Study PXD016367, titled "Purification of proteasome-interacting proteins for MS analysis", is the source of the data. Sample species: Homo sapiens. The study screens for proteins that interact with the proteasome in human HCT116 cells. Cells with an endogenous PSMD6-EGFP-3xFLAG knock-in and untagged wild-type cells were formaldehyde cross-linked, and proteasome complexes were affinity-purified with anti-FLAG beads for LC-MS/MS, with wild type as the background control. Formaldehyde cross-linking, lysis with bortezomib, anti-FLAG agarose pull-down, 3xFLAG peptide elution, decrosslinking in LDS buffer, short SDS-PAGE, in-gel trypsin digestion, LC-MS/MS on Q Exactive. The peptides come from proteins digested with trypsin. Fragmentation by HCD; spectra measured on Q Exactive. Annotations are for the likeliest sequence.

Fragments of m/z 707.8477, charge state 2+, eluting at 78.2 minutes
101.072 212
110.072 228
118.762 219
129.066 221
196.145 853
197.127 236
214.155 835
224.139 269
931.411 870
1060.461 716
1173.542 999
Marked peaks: 931.411 [y7] | 1060.461 [y8 +E] | 1173.542 [y9 +L] | 224.139 [b2-H2O] | 101.072 [a1] | 214.155 [a2]
Top candidate: QLLEEM(diox)LTSYR (toss-up, 40%); alternatively something else (toss-up, 60%)
Observed mass: 1413.681 Da